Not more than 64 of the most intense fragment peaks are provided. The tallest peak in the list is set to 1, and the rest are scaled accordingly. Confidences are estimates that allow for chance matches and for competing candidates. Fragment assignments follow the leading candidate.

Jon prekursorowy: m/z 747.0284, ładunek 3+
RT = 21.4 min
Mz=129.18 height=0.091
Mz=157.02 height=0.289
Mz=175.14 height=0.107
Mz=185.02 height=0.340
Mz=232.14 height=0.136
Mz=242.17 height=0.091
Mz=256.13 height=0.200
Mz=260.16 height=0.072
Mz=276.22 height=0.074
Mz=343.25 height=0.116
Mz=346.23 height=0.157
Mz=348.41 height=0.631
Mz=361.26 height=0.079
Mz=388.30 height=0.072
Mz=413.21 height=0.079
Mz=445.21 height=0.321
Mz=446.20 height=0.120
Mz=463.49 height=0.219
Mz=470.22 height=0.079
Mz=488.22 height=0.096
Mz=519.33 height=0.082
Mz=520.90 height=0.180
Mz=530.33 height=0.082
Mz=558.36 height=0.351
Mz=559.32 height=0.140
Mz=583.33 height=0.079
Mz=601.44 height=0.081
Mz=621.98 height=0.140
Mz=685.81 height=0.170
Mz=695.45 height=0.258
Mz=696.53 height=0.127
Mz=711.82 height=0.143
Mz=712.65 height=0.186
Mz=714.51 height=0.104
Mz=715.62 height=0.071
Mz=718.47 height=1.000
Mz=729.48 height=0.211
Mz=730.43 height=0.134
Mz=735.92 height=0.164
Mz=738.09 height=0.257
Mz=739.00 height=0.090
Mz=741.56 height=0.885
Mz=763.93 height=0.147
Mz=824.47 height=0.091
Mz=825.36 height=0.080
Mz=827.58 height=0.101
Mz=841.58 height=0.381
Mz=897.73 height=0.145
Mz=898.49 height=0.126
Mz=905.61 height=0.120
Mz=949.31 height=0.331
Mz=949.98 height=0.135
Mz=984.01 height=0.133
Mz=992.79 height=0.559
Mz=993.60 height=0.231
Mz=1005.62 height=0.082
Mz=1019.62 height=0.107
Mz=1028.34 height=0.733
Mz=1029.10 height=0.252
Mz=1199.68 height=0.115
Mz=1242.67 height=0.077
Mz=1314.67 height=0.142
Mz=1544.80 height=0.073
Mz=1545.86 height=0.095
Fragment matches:
175.14 → y_1 +R
232.14 → y_2 +G
346.23 → y_3 +N
445.21 → y_4 +V
558.36 → y_5 +L
695.45 → y_6 +H
348.41 → y_6++
824.47 → y_7 +E
463.49 → y_8++ +T
520.90 → y_9++ +D
1242.67 → y_11 +SD
621.98 → y_11++
905.61 → y_16++
949.31 → y_17++ +S
992.79 → y_18++ +S
1028.34 → y_19++ +A
685.81 → y_19+++
718.47 → y_20+++ +P
185.02 → b_2 +SP
256.13 → b_3 +A
343.25 → b_4 +S
1199.68 → b_12
1314.67 → b_13 +D
1544.80 → b_15 +TE
530.33 → a_6
841.58 → y_15++ or b_16++
446.20 → y_4 isotope
559.32 → y_5 isotope
696.53 → y_6 isotope
Proposed peptide: SPASSQRPSVSDDTEHLVNGR (confidence 0.99)
Error: +0.4 ppm | Matched intensity: 59% | Bonds covered: 15 of 20 | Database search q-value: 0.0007 | Observed mass: 2238.063 Da | Residues the ladder does not order: Q6-V10, S11-D12

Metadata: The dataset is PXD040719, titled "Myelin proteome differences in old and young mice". Species of origin: Mus musculus. Conditions of this sample: strain: C57BL/6J; material: sciatic nerve myelin fraction (pooled nerves); extract: myelin isolated by sucrose gradient ultracentrifugation. The peptides come from proteins digested with trypsin. Tandem mass spectra were obtained on Orbitrap Fusion Lumos by means of HCD fragmentation. Fragment masses are of low resolution, good to about 0.5 m/z.